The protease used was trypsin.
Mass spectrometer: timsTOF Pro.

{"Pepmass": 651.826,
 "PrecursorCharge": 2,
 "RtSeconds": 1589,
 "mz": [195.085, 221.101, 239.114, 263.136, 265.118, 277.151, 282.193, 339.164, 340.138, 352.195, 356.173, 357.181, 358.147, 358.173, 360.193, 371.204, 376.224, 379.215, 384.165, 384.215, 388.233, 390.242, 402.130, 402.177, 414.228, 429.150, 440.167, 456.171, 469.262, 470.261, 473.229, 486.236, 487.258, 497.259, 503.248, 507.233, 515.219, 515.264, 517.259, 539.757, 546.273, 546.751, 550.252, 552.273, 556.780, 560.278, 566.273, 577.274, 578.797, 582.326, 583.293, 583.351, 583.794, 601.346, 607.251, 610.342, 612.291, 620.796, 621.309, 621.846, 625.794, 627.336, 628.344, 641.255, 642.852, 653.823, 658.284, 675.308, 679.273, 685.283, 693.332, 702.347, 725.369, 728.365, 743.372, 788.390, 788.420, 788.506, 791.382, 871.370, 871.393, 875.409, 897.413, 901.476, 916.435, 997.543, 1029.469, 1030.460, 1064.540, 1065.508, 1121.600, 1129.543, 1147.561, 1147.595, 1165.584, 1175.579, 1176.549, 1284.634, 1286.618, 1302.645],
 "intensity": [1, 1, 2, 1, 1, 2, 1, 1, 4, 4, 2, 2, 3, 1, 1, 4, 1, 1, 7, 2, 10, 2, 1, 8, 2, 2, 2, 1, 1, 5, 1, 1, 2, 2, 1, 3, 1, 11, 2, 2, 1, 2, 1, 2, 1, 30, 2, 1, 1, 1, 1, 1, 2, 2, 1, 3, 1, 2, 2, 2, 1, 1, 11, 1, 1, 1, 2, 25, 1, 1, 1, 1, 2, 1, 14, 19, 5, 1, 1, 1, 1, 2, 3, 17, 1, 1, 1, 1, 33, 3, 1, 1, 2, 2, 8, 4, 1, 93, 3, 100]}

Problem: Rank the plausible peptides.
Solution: {"HTYLLDGDNVR": 0.99}

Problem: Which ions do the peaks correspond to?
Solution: 221.101 is b2-H2O+; 239.114 is b2+; 265.118 is internal TY; 371.204 is y3-NH3+; 384.165 is b3-H2O+; 388.233 is y3+; 390.242 is internal YLL; 402.177 is b3+; 486.236 is y4-NH3+; 497.259 is b4-H2O+; 515.264 is b4+; 560.278 is y5+; 583.293 is y10++; 583.794 is y10++ iso1; 610.342 is b5-H2O+; 628.344 is b5+; 658.284 is y6-NH3+; 675.308 is y6+; 725.369 is b6-H2O+; 743.372 is b6+; 788.390 is y7+; 897.413 is b8-H2O+; 901.476 is y8+; 1029.469 is b9+; 1064.540 is y9+; 1147.561 is y10-H2O+; 1165.584 is y10+; 1302.645 is prec+

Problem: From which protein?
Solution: Multifunctional fusion protein (cysC, A0A0H3C9Q7), residues 490 to 500.